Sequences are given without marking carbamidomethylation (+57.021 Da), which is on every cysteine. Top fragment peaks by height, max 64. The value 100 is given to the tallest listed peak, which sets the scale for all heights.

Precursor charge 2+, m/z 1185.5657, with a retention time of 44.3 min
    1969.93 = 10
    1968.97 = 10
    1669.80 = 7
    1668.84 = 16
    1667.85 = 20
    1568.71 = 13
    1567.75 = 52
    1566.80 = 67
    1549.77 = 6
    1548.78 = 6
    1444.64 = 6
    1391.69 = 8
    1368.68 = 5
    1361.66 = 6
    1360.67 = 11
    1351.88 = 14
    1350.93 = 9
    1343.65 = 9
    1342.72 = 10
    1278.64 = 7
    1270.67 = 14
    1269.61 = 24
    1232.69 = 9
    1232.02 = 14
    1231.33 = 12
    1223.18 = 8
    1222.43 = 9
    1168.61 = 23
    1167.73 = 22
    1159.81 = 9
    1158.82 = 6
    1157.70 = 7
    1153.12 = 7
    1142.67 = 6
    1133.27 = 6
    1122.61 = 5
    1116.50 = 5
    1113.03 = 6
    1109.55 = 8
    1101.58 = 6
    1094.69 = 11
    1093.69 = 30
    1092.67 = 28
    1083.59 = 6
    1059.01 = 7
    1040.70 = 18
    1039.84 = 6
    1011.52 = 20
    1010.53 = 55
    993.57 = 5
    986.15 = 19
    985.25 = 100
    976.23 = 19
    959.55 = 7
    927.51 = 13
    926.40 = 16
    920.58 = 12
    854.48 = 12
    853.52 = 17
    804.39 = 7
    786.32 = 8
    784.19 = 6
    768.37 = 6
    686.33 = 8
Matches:
#1 WSQPGFTPTVCVPVQHEDASK: 0.99
Chemical formula: C105H156N28O33S
Precursor mass error: +2.5 ppm
Explained intensity: 57%
Backbone bonds with an ion: 7 of 20
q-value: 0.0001
Protein match: CBM20 domain-containing protein (CHLRE_09g394547v5, A0A2K3DEF9)
Species: Chlamydomonas reinhardtii
Observed mass: 2369.117 Da
Residues the ladder does not order: W1-Q3, P4-F6, P8-T9, P13-K21
Labelled peaks: {"y6 or b6-NH3": 686.33, "y14^2": 784.19, "b7-H2O": 786.32, "b7": 804.39, "b17^2 or y18-H2O^2": 976.23, "y18^2": 985.25, "y9-NH3": 993.57, "y9": 1010.53, "y9 iso1": 1011.52, "b10-H2O": 1083.59, "y20^2 or y10-NH3": 1092.67, "b10": 1101.58, "y10": 1109.55, "y11": 1269.61, "y11 iso1": 1270.67, "b12-H2O": 1342.72, "b12": 1360.67, "b12 iso1": 1361.66, "y12": 1368.68, "y14-H2O": 1548.78, "y14": 1566.80, "y14 iso1": 1567.75, "y15": 1667.85, "y15 iso1": 1668.84, "y18": 1968.97, "y18 iso1": 1969.93}

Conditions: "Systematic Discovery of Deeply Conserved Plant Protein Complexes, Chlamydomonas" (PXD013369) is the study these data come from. Organism: Chlamydomonas reinhardtii. Sample details: run type: fraction series; material: whole cells; fraction: 50. Digest: trypsin. Acquired with CID fragmentation. Expect fragment mass errors of up to 0.5 m/z.